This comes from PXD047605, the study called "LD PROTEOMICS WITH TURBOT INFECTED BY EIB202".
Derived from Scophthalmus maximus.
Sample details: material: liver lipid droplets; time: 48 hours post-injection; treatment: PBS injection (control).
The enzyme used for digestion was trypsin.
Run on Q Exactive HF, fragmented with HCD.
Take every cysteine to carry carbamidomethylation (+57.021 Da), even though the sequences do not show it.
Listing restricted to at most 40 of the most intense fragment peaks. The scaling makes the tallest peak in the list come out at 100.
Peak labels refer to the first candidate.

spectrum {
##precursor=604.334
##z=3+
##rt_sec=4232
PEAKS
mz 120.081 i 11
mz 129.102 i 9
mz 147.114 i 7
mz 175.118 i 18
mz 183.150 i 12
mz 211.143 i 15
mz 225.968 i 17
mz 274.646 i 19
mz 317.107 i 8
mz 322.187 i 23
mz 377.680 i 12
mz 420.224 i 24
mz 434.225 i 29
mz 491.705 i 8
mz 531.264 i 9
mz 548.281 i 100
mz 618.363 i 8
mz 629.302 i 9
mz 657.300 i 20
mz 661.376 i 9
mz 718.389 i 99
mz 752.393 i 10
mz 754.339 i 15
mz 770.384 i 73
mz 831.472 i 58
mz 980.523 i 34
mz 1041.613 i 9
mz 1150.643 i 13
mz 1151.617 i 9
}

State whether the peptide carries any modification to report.
No modifications to list.

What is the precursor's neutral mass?
The calculation (m/z − 1.00728) × 3 returns 1809.980 Da.

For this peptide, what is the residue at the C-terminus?
It is arginine (R).

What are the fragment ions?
[(175.118, "y1"), (322.187, "y2"), (548.281, "y4"), (274.646, "y4++"), (661.376, "y5"), (718.389, "y6"), (831.472, "y7"), (1041.613, "y9"), (657.300, "b5"), (770.384, "b6"), (434.225, "b7++"), (980.523, "b8"), (629.302, "a5"), (183.150, "LP-CO internal"), (211.143, "LP internal"), (120.081, "immonium F")]

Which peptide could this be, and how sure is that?
LNHEYLPILGLPEFR (confidence 99%)

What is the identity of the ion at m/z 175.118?
What appears at m/z 175.118 is y1, namely the last residue (R), charge 1+.

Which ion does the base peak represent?
The peak at m/z 548.281 is assigned to y4, which represents the last 4 residues (PEFR), charge 1+.

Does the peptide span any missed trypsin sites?
No, none.